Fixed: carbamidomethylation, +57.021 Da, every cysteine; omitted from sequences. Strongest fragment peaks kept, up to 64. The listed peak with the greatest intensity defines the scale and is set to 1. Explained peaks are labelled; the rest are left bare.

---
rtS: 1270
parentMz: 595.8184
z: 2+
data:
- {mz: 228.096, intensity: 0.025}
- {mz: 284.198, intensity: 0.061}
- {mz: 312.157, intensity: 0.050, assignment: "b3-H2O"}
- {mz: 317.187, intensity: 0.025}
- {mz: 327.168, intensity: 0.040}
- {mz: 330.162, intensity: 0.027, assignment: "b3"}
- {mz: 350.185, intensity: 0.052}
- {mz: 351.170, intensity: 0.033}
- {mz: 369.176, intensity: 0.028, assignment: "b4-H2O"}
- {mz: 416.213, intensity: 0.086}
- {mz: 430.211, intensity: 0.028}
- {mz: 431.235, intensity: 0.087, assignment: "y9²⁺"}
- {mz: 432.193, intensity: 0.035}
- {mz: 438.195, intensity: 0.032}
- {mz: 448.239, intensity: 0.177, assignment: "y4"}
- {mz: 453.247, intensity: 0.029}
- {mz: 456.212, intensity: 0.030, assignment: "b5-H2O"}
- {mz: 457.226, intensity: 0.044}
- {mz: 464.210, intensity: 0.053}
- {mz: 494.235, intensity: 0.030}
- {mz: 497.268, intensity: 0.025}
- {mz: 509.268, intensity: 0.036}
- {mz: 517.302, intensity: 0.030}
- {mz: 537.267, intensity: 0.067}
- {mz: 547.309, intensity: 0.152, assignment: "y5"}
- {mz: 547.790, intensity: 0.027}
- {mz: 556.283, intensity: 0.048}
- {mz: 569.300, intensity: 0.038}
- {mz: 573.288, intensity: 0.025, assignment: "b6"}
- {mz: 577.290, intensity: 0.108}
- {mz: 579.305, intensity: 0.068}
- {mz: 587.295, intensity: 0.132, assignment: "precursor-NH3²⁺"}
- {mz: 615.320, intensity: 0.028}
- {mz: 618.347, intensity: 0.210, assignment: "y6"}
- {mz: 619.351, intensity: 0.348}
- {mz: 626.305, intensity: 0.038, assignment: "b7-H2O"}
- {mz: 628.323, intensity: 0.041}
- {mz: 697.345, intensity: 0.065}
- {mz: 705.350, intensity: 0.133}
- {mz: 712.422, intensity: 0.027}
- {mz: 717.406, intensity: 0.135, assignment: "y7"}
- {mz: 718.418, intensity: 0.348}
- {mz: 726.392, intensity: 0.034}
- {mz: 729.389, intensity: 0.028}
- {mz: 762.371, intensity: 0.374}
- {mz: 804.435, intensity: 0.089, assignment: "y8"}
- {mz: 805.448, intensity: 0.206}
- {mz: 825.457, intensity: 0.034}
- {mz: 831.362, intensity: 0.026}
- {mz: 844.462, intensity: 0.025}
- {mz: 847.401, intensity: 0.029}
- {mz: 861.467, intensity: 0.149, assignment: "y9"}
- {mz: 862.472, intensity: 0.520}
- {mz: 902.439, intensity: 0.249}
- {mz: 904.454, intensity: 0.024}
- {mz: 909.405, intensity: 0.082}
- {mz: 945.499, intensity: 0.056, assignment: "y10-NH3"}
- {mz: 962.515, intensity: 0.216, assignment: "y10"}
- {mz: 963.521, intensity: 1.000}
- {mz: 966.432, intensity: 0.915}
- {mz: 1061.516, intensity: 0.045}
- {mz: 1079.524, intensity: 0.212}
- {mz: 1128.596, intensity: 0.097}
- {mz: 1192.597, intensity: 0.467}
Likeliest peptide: EVTGSVAVVDSK
Confidence: confident
Lower-ranked matches: none in contention
Chemical formula: C50H87N13O20
Error: +2.7 ppm
Share of listed intensity explained: 20%
Bond coverage: 7 of 11
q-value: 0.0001
Protein match: SusC-like TonB-dependent receptor (Fjoh_2431, A5FH56)
Species: Flavobacterium johnsoniae
Neutral mass: 1189.622 Da

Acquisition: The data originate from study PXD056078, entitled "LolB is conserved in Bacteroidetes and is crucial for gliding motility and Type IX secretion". The sample derives from Flavobacterium johnsoniae. The proteins were cleaved with trypsin. Instrument: timsTOF Pro.